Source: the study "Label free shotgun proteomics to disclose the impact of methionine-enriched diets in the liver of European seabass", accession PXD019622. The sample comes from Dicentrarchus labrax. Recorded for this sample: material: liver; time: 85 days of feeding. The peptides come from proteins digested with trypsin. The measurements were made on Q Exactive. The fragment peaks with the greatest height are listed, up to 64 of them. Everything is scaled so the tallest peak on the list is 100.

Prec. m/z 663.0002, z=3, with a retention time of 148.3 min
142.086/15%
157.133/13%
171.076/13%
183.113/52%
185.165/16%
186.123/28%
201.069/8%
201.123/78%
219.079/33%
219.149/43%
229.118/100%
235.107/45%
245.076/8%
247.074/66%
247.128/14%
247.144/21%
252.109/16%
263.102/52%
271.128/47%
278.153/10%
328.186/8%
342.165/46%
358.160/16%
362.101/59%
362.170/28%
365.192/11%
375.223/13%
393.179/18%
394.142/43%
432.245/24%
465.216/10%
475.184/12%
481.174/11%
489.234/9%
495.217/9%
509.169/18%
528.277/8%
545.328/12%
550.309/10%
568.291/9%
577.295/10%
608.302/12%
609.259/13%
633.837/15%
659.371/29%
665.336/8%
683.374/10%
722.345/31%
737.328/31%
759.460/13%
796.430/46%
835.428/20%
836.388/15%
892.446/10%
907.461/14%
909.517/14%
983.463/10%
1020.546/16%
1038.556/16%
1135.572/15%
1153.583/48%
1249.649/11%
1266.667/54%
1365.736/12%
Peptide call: LDMDFVLDEIHNLGKDL
Confidence: 0.99
Formula: C88H139N21O29S; Calculated monoisotopic mass: 1985.9768 Da; Mass error: +1.0 ppm; Matched intensity: 49%; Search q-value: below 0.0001; From protein: Glutamate decarboxylase like 1 (LOC127367357, A0A8C4ETV1); Protein positions: 486-502; Precursor neutral mass: 1985.979 Da
What each peak is:
a2+ 201.123
b2+ 229.118
y2+ 247.128
internal VLD 328.186
internal LDE 358.160
internal DMD 362.101
internal DFV 362.170
internal IHN 365.192
y3+ 375.223
internal MDF 394.142
y4+ 432.245
b4+ 475.184
internal DEIH 495.217
internal DMDF 509.169
y5+ 545.328
y10-H2O++ 568.291
y10++ 577.295
y11++ 633.837
y6+ 659.371
y12++ 683.374
y7+ 796.430
y8+ 909.517
y9-H2O+ 1020.546
y9+ 1038.556
y10-H2O+ 1135.572
y10+ 1153.583
y11-NH3+ 1249.649
y11+ 1266.667
y12+ 1365.736